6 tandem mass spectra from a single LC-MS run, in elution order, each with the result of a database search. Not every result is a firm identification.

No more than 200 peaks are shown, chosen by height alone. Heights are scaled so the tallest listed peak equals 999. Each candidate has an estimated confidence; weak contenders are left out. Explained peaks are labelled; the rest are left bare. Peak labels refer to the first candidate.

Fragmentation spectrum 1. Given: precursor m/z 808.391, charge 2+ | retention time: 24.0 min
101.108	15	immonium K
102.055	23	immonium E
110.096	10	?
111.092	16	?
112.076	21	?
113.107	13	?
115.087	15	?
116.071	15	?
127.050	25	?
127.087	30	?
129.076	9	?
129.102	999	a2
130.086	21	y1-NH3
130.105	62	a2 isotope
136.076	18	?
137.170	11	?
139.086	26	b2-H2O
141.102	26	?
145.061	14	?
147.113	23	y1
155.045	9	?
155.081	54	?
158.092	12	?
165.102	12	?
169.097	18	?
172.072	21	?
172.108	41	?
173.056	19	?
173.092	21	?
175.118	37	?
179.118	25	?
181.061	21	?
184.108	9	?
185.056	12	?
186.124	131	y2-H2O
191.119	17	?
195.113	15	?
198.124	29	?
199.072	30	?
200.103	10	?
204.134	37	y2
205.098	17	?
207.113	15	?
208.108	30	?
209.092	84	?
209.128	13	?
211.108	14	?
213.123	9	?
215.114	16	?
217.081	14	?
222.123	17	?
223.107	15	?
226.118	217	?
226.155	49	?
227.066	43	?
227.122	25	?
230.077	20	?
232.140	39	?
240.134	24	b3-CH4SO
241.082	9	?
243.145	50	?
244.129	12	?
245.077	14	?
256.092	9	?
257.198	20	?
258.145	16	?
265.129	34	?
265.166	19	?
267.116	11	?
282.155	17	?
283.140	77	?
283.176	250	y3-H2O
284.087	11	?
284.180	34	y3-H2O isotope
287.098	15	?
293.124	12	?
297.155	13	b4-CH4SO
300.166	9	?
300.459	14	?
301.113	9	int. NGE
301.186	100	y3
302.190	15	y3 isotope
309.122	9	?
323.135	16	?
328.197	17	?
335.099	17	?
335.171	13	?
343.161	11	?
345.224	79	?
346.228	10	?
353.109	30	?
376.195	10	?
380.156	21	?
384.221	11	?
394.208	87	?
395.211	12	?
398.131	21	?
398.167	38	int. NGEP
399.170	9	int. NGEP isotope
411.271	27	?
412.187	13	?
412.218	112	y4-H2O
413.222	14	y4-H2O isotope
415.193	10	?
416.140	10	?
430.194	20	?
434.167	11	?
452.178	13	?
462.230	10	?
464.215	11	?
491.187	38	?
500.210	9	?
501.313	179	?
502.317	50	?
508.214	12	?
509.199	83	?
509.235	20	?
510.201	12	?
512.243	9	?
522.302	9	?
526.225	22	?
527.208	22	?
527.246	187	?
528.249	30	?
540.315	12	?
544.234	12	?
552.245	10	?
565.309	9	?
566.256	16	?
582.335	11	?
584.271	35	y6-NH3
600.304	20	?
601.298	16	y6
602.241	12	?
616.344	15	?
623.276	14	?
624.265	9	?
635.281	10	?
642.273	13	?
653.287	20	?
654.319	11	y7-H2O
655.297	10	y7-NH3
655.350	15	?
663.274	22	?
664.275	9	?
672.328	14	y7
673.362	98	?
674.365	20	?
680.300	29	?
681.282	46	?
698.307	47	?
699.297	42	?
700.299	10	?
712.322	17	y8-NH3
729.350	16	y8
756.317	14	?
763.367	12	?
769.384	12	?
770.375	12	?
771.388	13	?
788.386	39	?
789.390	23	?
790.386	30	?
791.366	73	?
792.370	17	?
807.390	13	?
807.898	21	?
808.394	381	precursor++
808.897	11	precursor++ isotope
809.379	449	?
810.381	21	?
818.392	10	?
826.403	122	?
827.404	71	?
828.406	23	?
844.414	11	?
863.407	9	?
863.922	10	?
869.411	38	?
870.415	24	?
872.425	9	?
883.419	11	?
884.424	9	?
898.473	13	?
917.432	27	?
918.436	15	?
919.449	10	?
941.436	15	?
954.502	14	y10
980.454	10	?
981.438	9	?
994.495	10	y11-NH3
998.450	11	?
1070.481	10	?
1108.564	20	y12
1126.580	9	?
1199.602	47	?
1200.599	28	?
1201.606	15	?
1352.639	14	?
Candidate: GVM[+15.9949]GFPGPKGANGEPGK
Estimated confidence: uncertain, 60%

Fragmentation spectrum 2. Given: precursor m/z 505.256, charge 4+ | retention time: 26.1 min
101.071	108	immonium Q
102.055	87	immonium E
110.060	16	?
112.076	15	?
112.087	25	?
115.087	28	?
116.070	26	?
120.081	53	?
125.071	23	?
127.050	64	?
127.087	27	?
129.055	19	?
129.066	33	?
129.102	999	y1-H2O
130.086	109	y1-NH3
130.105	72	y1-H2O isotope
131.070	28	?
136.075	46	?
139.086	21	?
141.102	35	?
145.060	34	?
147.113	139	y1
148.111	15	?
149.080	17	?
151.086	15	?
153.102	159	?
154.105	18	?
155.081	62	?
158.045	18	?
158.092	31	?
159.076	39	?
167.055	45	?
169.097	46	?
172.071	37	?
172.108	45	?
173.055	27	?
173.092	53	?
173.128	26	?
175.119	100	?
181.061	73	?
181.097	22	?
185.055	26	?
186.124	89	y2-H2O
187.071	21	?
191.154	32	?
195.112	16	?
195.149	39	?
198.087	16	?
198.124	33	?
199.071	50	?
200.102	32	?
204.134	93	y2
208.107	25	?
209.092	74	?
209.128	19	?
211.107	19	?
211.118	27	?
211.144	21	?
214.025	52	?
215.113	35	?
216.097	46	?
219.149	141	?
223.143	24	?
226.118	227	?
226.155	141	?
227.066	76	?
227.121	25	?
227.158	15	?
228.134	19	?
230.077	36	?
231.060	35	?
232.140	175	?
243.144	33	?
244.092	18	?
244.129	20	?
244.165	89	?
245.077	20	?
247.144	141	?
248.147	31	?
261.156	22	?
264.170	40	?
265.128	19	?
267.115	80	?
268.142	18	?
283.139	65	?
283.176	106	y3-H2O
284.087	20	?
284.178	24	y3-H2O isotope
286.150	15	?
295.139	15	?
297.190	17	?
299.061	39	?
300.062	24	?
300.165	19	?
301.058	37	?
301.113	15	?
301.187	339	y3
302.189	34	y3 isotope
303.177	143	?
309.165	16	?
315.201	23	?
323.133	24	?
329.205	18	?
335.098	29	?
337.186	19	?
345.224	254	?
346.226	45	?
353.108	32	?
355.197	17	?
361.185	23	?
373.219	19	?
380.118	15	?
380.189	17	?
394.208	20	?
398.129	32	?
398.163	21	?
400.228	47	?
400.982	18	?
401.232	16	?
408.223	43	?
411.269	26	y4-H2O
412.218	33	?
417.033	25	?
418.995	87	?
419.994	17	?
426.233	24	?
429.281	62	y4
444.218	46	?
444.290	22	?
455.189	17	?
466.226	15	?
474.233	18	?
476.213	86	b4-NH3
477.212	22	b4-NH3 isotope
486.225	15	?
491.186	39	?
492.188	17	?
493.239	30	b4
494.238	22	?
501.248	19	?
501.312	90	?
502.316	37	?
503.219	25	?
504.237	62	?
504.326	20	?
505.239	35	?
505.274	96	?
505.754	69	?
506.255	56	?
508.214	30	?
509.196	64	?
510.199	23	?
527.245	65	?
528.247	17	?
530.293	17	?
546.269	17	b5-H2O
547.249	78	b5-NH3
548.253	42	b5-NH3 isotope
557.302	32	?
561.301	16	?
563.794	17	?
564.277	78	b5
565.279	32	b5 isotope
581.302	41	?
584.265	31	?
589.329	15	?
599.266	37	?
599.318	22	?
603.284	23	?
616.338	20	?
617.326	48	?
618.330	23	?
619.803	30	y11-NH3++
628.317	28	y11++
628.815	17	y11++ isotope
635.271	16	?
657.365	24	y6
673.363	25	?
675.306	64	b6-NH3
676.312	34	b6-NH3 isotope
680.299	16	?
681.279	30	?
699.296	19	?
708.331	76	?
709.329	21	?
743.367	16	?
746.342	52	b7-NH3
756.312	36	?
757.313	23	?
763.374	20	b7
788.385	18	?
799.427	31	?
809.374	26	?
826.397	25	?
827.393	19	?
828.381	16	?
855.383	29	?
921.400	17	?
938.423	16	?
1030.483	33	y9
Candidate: KLNDAQAPKEEDNNKPGK and a sodium ion in place of a proton (+21.982 Da), position not fixed by the fragments
Estimated confidence: uncertain, 40%

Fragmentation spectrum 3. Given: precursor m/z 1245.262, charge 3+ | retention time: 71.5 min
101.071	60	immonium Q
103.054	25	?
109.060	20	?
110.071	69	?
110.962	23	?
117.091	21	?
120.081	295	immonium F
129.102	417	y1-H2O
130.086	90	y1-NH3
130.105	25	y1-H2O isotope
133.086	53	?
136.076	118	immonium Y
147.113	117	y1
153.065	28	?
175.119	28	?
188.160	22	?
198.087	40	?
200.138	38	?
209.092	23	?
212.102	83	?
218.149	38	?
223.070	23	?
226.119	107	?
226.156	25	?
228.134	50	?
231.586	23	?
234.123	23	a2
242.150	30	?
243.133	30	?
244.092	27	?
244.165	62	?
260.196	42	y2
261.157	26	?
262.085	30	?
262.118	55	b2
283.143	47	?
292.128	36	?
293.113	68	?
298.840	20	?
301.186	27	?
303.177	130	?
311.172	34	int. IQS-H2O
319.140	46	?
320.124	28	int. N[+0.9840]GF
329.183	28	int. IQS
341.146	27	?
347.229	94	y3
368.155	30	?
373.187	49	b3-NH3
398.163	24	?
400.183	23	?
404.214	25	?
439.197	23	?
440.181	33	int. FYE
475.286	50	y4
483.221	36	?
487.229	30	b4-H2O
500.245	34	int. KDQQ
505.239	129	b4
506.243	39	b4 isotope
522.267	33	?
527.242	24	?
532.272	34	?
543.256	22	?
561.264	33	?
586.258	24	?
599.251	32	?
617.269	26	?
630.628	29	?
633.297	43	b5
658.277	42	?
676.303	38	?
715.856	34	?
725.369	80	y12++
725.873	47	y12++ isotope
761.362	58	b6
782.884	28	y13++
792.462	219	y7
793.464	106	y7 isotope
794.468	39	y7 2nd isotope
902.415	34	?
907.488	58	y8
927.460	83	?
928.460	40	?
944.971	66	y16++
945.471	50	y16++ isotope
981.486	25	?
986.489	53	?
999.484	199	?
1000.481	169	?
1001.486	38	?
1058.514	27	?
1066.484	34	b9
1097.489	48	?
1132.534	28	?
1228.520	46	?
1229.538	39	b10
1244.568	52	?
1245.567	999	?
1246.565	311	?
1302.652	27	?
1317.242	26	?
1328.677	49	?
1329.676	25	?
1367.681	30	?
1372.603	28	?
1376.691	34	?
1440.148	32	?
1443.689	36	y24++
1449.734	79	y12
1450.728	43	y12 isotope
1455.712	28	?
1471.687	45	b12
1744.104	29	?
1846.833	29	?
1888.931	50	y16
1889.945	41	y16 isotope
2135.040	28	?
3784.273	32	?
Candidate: FNKDQQSAFYEILNM[+15.9949]PNLN[+0.9840]EEQRN[+0.9840]GFIQSLK
Estimated confidence: probable, 95%

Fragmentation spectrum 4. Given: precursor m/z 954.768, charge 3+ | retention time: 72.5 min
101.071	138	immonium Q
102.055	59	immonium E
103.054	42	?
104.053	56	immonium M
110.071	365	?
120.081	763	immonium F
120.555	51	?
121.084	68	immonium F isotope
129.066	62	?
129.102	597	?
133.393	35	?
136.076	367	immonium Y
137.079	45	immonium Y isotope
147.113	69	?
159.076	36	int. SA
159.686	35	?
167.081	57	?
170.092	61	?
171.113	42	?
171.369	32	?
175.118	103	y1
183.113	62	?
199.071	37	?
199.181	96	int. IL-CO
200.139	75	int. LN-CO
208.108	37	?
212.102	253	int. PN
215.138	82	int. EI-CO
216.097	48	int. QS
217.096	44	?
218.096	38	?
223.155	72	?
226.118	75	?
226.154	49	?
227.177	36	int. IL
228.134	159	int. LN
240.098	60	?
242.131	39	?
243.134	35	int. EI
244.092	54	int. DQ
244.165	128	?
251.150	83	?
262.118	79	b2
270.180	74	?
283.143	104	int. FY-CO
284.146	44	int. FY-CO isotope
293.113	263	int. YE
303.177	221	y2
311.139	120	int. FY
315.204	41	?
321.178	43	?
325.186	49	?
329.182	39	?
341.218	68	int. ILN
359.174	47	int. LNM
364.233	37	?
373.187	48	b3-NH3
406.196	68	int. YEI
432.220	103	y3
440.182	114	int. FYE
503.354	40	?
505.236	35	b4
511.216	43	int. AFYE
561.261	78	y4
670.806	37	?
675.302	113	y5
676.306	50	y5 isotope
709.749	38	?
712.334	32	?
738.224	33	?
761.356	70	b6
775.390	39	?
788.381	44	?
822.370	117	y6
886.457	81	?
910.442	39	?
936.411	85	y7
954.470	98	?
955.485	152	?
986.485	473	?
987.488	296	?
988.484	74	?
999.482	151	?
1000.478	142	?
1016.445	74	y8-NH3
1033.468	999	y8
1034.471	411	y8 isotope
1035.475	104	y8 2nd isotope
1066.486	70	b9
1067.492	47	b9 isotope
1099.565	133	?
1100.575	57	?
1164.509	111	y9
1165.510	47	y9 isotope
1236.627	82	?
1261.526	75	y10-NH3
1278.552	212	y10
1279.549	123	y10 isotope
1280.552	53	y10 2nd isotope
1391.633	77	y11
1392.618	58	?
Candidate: FNKDQQSAFYEILNMPNFNEEQR
Estimated confidence: favoured, 75%

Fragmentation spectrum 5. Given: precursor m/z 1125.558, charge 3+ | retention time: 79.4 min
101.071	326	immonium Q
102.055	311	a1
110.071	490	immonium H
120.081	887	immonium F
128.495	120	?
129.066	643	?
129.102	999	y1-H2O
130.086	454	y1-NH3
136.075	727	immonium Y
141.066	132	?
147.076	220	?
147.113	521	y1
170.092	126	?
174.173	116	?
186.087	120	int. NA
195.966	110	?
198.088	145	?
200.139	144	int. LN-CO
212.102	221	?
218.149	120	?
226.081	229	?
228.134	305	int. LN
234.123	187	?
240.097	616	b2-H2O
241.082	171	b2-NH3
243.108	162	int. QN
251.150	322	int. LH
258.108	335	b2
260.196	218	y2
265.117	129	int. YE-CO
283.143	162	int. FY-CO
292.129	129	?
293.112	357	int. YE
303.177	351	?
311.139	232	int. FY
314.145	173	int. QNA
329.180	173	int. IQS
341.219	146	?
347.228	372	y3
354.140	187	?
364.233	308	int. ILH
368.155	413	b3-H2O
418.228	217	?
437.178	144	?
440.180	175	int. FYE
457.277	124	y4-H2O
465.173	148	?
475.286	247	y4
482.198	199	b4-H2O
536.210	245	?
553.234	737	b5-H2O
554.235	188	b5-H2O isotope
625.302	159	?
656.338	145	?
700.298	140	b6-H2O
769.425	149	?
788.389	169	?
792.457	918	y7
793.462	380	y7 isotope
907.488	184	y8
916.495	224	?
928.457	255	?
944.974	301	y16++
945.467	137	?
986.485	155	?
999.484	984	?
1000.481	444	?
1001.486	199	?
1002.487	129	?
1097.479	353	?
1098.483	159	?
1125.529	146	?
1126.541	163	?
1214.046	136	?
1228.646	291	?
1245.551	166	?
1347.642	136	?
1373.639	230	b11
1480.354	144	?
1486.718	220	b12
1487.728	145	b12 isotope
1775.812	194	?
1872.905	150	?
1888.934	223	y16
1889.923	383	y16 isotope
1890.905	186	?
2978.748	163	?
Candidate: EQQNAFYEILHLPN[+0.9840]LNEEQRN[+0.9840]GFIQSLK
Estimated confidence: outside chance, 35%
Alternative assignments: EQQNAFYEILHLPNLN[+0.9840]EEQRN[+0.9840]GFIQSLK (outside chance, 30%); EQQNAFYEILHLPNLNEEQ[+0.9840]RN[+0.9840]GFIQSLK (outside chance, 15%); EQQNAFYEILHLPNLNEEQR[+0.9840]N[+0.9840]GFIQSLK (outside chance, 5%)

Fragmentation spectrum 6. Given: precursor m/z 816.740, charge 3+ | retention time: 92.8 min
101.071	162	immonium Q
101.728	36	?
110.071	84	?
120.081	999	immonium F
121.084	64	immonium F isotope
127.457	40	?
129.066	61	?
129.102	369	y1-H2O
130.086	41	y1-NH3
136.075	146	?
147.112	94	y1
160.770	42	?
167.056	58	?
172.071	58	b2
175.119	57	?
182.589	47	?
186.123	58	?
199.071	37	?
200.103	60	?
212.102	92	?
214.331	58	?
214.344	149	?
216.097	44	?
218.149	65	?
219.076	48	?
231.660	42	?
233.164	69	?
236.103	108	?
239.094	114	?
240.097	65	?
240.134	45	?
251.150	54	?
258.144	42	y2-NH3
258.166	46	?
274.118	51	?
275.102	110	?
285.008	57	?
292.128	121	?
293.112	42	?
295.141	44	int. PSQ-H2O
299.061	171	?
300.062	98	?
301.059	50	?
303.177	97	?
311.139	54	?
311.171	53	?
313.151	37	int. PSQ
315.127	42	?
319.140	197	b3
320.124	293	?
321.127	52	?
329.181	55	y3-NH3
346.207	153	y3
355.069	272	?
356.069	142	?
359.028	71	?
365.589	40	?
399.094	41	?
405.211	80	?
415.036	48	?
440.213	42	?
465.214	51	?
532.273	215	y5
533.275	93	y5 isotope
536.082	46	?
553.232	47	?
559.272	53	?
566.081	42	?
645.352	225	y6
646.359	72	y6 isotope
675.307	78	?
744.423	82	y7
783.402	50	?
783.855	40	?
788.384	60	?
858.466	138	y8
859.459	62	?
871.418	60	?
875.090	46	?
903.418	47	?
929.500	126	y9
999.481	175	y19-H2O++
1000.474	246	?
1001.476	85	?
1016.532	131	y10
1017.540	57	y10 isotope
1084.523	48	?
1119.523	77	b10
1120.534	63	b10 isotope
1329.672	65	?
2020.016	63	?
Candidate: NGFIQ[+0.9840]SLKDDPSQSANVLGEAQK isolated at M+1
Estimated confidence: favoured, 65%
Alternative assignments: NGFIQSLKDDPSQ[+0.9840]SANVLGEAQK isolated at M+1 (outside chance, 15%)

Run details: The sample material stems from Mus musculus. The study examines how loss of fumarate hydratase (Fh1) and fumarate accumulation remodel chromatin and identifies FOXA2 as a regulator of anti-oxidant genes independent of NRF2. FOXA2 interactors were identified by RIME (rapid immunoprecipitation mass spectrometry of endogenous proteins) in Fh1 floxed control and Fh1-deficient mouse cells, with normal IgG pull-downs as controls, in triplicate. Cleavage enzyme: trypsin. Acquired on Q Exactive HF with HCD.